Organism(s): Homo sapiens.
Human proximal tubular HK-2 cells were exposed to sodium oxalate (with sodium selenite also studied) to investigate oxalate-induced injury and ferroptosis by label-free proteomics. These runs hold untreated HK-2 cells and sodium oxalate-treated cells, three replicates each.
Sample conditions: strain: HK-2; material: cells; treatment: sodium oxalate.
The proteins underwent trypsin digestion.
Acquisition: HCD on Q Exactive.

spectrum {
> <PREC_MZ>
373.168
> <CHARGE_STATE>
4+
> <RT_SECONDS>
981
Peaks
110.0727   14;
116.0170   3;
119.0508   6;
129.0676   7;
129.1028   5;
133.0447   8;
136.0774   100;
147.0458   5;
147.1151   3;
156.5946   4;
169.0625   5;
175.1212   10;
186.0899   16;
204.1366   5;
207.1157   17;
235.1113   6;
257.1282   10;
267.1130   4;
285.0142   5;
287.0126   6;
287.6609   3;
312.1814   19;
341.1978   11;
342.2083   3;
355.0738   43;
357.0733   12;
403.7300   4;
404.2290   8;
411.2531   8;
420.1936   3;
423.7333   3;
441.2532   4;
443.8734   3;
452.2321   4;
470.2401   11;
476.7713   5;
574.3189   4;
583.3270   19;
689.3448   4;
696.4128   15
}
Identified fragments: 110.07 immonium H, 133.04 a1, 136.08 immonium Y, 156.59 y2^2+, 175.12 y1, 287.66 y4^2+, 312.18 y2, 411.25 y3, 443.87 y10^3+, 574.32 y4, 689.34 y5
Ranked matches:
* C(+57.02)PNHYEDYVHR	high
Elemental formula: C64H88N20O20S | Theoretical neutral mass: 1488.6204 Da | Taxon: Homo sapiens | Neutral mass: 1488.643 Da | Residues whose order the peaks leave open: P2-E6